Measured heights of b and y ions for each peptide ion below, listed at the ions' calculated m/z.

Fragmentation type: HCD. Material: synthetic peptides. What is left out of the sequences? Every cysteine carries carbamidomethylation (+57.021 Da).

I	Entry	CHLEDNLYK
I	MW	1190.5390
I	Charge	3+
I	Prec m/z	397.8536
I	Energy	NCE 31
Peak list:
  147.113|91 <y1>
  155.592|1 <y2++>
  212.134|8 <y3++>
  269.155|1 <y4++>
  270.615|6 <b4++>
  298.097|100 <b2>
  310.176|86 <y2>
  328.129|5 <b5++>
  385.150|4 <b6++>
  411.181|55 <b3>
  423.260|25 <y3>
  537.303|10 <y4>
  540.224|21 <b4>
  652.330|9 <y5>
  655.250|20 <b5>
  769.293|22 <b6>
  781.373|2 <y6>
  882.377|2 <b7>

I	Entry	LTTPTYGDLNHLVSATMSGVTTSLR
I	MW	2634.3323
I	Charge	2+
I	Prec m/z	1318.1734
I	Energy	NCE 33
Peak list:
  175.119|42 <y1>
  288.203|13 <y2>
  577.330|13 <y5>
  733.420|20 <y7>
  820.452|16 <y8>
  951.491|16 <y18++>
  951.493|16 <y9>
  1052.541|25 <y10>
  1123.578|31 <y11>
  1160.584|13 <y22++>
  1210.610|100 <y12>
  1213.585|15 <b11>
  1309.678|79 <y13>
  1326.669|28 <b12>
  1422.762|40 <y14>
  1425.737|11 <b13>
  1559.821|22 <y15>
  1673.864|16 <y16>
  1958.996|12 <y19>
  1959.948|16 <b19>

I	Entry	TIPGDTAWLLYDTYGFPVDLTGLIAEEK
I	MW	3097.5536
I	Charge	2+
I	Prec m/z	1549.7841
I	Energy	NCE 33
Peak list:
  147.113|28 <y1>
  215.139|18 <b2>
  276.155|21 <y2>
  369.213|19 <b4>
  589.319|31 <y5>
  702.403|100 <y6>
  759.425|30 <y7>
  860.472|30 <y8>
  973.556|30 <y9>
  1088.583|20 <y10>
  1284.705|71 <y12>

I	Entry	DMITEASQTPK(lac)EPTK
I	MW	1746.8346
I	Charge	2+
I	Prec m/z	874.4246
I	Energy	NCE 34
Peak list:
  147.113|21 <y1>
  247.075|76 <b2>
  248.160|11 <y2>
  345.213|65 <y3>
  360.159|20 <b3>
  461.206|13 <b4>
  474.256|18 <y4>
  661.286|7 <b6>
  674.372|6 <y5>
  771.425|100 <y6>
  872.472|40 <y7>
  1000.531|9 <y8>
  1087.563|38 <y9>
  1158.600|35 <y10>
  1287.643|14 <y11>
  1388.690|19 <y12>

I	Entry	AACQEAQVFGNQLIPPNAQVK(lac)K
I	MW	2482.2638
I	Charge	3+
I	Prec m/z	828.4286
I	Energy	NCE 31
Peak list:
  143.081|8 <b2>
  147.113|6 <y1>
  347.229|2 <y2>
  428.748|6 <y7++>
  446.297|2 <y3>
  477.274|39 <y8++>
  574.356|2 <y4>
  759.436|5 <y6>
  856.489|10 <y7>
  953.541|100 <y8>
  1005.446|1 <b9>
  1062.467|5 <b10>
  1066.625|5 <y9>
  1179.710|1 <y10>
  1478.833|1 <y13>